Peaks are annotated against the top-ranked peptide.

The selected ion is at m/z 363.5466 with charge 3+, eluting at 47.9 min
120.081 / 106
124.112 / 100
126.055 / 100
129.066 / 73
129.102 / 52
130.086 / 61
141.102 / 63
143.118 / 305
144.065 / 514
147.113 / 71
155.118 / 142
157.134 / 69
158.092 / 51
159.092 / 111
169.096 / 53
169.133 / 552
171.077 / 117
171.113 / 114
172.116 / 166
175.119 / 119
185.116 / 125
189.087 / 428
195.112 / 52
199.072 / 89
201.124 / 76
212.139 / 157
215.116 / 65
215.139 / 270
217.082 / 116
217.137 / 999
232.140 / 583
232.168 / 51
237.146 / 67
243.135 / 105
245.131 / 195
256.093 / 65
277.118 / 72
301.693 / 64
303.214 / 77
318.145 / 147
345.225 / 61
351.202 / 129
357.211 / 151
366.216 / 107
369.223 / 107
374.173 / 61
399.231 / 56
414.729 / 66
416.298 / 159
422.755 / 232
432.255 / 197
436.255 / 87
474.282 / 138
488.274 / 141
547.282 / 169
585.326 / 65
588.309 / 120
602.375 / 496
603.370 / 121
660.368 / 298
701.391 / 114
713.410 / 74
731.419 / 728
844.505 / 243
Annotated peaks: 129.10 [y1-H2O]; 130.09 [y1-NH3]; 147.11 [y1]; 159.09 [W immonium]; 217.14 [a2]; 245.13 [b2]; 301.69 [y4(2+)]; 303.21 [y2]; 357.21 [y5-H2O(2+)]; 366.22 [y5(2+)]; 374.17 [internal-MLE]; 416.30 [y3]; 422.76 [y6(2+)]; 488.27 [y7(2+)]; 602.38 [y4]; 713.41 [y5-H2O]; 731.42 [y5]; 844.51 [y6]
Best candidate: LMLEWIRK
Match confidence: 99%
Calculated monoisotopic mass: 1087.6212 Da; Mass error: -3.0 ppm; Bonds covered: 7 of 7; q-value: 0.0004; From protein: Protein SAAL1 (Saal1, Q9D2C2); Organism: Mus musculus; Measured neutral mass: 1087.618 Da; Order taken from the database: none

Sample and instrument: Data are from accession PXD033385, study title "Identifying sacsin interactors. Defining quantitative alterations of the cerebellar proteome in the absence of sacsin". Species in the dataset: Homo sapiens and Mus musculus. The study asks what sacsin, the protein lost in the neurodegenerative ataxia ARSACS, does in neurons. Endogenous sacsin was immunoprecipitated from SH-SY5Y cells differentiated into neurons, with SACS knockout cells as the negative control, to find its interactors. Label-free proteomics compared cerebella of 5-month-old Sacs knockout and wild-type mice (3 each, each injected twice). Proteolytic enzyme: trypsin. MS/MS fragmentation: HCD.